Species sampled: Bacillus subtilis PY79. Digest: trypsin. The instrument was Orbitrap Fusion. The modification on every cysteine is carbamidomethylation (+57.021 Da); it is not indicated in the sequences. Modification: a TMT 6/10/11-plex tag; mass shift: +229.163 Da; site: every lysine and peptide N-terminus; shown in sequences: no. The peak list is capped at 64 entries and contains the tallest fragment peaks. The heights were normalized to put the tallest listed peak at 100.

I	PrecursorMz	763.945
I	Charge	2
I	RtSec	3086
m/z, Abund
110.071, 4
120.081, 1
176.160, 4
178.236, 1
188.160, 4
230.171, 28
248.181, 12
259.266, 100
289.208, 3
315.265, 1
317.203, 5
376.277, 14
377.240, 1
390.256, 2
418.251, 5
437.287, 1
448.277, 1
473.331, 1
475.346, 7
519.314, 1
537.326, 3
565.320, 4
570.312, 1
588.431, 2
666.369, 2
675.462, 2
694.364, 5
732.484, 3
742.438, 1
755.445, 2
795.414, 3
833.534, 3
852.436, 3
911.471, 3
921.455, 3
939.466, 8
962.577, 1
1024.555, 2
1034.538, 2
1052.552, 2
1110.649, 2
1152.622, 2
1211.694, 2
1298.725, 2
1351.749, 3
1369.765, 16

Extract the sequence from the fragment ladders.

The precursor, m/z 763.945 with charge state 2+, has neutral mass 1525.875 Da.

For the y series, read from the C-terminus and start from water plus a proton (19.018):
y1 376.277: +357.259 = K(+229.16)
y2 475.346: +99.069 = V
y3 588.431: +113.085 = L/I
y4 675.462: +87.031 = S
y5 732.484: +57.022 = G
y6 833.534: +101.050 = T
y7 962.577: +129.043 = E
Subtract the last y ion from the whole peptide (MH+): 564.31 = a gap (residues unknown)

b ladder, read from the N-terminal end, beginning with a proton (1.007):
b1 317.203: +316.196 = S with the terminal +229.16
b2 418.251: +101.048 = T
b3 565.320: +147.069 = F
b4 694.364: +129.044 = E
b5 795.414: +101.050 = T
b6 852.436: +57.022 = G
b7 939.466: +87.030 = S
b8 1052.552: +113.086 = L/I
Subtract the last b ion from the whole peptide (MH+, less water): 456.32 = a mass that would fit K(+229.16) + V

The sequence assigned to this spectrum is STFETGSIVK, and its computed mass is 1525.876 Da. The mass differences alone cannot distinguish L from I.

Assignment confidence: 0.99
Peak annotations:
ion	m/z
y(1)	376.277
y(2)	475.346
y(3)	588.431
y(4)	675.462
y(5)	732.484
y(6)	833.534
y(7)	962.577
b(1)	317.203
b(2)	418.251
b(3)	565.320
b(4)	694.364
b(5)	795.414
b(6)	852.436
b(7)	939.466
b(8)	1052.552
b(7)-H2O	921.455
b(8)-H2O	1034.538
a(1)	289.208
a(2)	390.256
a(3)	537.326
a(4)	666.369
a(7)	911.471
a(8)	1024.555
imm(F)	120.081
cleaved tag	230.171